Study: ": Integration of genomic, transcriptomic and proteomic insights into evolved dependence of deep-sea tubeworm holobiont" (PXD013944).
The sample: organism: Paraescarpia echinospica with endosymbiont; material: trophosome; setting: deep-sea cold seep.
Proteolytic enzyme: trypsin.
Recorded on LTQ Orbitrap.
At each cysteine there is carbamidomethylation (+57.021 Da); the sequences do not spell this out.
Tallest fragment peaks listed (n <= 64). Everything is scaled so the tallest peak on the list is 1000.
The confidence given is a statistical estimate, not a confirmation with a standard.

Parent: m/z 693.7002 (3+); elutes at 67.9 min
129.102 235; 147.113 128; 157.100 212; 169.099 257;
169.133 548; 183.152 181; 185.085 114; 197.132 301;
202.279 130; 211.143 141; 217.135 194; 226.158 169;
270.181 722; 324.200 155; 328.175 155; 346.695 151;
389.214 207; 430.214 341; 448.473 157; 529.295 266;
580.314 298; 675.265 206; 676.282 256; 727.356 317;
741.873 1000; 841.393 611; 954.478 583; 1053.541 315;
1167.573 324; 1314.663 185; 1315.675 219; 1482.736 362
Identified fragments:
  741.87 y(15)^2
  270.18 b(3)
  841.39 y(9)
  954.48 y(10)
  1482.74 y(15)
  1167.57 y(12)
  727.36 y(8)
  1053.54 y(11)
  129.10 a(2)
  1315.68 y(13) isotope
  157.10 b(2)
  389.21 y(4)
  1314.66 y(13)
  147.11 y(1)
Candidate peptides:
1. GVIMPVPAFNVINGGSHAGNK [0.99]
Elemental formula: C92H147N27O26S | Calculated monoisotopic mass: 2078.0731 Da | Error: +2.7 ppm | Share of listed intensity explained: 57% | Bonds covered: 11 of 20 | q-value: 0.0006 | Observed mass: 2078.079 Da